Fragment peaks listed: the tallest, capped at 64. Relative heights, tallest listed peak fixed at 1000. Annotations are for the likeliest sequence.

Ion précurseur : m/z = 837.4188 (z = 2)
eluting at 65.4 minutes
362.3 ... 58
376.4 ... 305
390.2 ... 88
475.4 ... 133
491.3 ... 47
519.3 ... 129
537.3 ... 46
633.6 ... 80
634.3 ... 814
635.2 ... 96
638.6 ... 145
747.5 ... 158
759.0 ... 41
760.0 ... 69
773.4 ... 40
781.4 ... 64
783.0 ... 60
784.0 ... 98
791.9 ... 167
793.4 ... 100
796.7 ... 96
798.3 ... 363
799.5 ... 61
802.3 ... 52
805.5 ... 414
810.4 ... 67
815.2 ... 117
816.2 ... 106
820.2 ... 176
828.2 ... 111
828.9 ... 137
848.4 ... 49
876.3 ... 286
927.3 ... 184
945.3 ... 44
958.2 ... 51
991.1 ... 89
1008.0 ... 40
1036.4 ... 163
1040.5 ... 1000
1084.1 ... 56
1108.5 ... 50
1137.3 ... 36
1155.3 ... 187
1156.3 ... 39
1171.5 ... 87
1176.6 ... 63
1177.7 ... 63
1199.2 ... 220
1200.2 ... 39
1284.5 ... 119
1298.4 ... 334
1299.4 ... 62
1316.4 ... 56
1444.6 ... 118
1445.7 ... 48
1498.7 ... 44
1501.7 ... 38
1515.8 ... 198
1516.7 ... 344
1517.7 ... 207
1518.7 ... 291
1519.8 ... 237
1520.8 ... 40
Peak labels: 376.4 is y1 | 475.4 is y2 | 638.6 is y3 | 798.3 is y4 | 927.3 is y5 | 1040.5 is y6 | 1155.3 is y7 | 1284.5 is y8 | 390.2 is b1 | 519.3 is b2 | 634.3 is b3 | 747.5 is b4 | 876.3 is b5 | 1036.4 is b6 | 1199.2 is b7 | 1298.4 is b8 | 781.4 is y4-17 | 362.3 is a1 | 491.3 is a2 | 848.4 is a5 | 1171.5 is a7 | 828.2 is p-18^2 | 635.2 is b3 13C | 799.5 is y4 13C | 1156.3 is y7 13C | 1200.2 is b7 13C | 1299.4 is b8 13C
Suggested sequence: [+229.1629]-C[+57.0215]EDLEC[+57.0215]YVK[+229.1629]
Posterior probability: 99%
PTMs: a TMT 6/10/11-plex tag on the N-terminus, carbamidomethylation on C1, carbamidomethylation on C6 and a TMT 6/10/11-plex tag on K9; Calculated monoisotopic mass: 1672.8206 Da; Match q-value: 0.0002; Stretches of unproven order: none

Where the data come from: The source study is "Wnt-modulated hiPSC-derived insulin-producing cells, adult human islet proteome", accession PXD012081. The biological source of the sample is Homo sapiens. Sample details: run type: fraction series; material: hiPSC-derived pancreatic endocrine cells and adult pancreatic islets (mixed in TMT pool); extract: basic pH reversed-phase peptide fraction. Proteolytic enzyme: trypsin. Instrument: Orbitrap Fusion, CID. MS2 resolution: low (0.5 m/z tolerance).